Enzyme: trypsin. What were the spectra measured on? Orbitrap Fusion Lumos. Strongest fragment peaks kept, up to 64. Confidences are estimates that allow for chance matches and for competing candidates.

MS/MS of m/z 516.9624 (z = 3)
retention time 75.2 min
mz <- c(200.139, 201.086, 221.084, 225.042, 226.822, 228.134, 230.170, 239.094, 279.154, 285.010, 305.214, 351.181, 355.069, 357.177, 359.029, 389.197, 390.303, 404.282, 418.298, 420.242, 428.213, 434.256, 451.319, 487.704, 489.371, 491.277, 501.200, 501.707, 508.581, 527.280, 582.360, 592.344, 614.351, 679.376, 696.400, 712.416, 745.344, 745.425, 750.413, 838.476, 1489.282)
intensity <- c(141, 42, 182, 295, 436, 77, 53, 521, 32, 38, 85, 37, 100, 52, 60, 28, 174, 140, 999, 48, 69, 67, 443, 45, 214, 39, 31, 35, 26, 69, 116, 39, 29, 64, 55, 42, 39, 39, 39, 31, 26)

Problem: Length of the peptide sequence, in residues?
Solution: 12 residues.

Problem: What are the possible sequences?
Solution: NIEAVLAAANMK[TMTpro], very high, 99%

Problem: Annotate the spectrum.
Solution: 200.139 [a2]; 228.134 [b2]; 305.214 [intact tag]; 357.177 [b3]; 428.213 [b4]; 451.319 [y1]; 527.280 [b5]; 582.360 [y2]; 679.376 [y3-17]; 696.400 [y3]; 750.413 [y4-17]; 838.476 [y5]

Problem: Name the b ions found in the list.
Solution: b2, b3, b4 and b5.

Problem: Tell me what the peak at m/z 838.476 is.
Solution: Peak m/z 838.476 -> y5: the last 5 residues (AANMK), charge 1+.